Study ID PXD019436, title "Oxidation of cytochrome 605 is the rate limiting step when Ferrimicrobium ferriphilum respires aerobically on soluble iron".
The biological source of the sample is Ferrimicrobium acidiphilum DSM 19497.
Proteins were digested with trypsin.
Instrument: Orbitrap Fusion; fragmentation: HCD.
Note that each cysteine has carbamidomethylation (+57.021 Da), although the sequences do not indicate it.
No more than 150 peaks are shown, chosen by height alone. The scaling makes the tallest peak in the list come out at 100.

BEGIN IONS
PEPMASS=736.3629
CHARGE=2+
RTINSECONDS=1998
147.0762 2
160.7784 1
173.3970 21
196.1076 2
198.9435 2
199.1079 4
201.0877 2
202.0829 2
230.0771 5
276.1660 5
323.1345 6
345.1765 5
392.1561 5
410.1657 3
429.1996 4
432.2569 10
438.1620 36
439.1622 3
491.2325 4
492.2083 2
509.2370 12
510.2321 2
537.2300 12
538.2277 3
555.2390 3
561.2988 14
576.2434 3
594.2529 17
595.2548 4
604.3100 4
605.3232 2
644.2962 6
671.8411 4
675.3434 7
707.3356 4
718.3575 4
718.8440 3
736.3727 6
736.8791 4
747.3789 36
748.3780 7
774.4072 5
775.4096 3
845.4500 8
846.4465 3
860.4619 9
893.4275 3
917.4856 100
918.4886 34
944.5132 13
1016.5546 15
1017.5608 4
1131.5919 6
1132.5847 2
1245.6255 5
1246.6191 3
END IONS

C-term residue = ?
Arginine, i.e. R.

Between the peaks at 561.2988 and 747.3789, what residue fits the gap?
gap=186.0801; residue=tryptophan (W); residue mass=186.0793

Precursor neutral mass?
1470.711 Da = 2 × (m/z − 1.00728).

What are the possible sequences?
EPNDVGLWEGVTR, probability 0.99

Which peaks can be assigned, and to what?
917.4856 -> y8; 747.3789 -> y6; 438.1620 -> b4-18; 918.4886 -> y8+i; 594.2529 -> b6-18; 1016.5546 -> y9; 561.2988 -> y5; 537.2300 -> b5-18; 432.2569 -> y4; 860.4619 -> y7; 748.3780 -> y6+i; 323.1345 -> b3-18; 230.0771 -> internal-ND; 1245.6255 -> y11; 276.1660 -> y2; 595.2548 -> b6-18+i; 671.8411 -> y12^2; 1017.5608 -> y9+i; 707.3356 -> b7-18; 199.1079 -> a2; 439.1622 -> b4-18+i; 1246.6191 -> y11+i; 555.2390 -> b5; 202.0829 -> internal-ND-28

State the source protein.
Phage tail sheath protein (FEAC_28460, A0A0D8FR14), residues 439 to 451.

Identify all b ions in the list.
b5.